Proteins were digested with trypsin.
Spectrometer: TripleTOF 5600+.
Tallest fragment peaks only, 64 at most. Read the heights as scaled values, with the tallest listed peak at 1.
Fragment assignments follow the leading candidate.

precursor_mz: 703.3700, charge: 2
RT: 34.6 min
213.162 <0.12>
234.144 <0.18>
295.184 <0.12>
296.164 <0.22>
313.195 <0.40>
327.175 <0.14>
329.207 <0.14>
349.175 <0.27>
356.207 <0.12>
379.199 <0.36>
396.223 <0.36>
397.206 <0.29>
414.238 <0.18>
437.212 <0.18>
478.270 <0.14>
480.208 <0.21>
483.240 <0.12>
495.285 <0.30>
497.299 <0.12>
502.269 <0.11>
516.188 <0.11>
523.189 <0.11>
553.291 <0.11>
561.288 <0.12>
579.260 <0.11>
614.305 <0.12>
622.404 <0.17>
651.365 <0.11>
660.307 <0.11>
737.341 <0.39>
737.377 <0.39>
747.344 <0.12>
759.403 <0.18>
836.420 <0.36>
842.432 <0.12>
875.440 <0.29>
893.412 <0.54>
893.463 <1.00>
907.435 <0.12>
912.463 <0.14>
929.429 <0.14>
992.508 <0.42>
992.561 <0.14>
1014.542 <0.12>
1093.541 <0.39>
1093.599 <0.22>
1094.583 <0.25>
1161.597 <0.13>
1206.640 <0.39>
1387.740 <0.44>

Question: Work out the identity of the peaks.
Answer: {"y2": 234.14, "y3": 349.18, "y4": 480.21, "y7": 737.34, "y8": 836.42, "y10": 992.51, "y11": 1093.54, "y12": 1206.64, "b4": 414.24, "y9-18": 875.44, "b3-17": 296.16, "b4-18": 396.22, "b4-17": 397.21, "b5-18": 495.29, "b6-17": 553.29}

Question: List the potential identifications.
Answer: QALTVGVGTVMDSK (0.99)

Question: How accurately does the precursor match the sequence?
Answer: Theoretical m/z = 703.3714, thus error = -2.0 ppm.

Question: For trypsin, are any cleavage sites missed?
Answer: No missed cleavages.

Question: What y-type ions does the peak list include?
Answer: y2, y3, y4, y7, y8, y10, y11 and y12.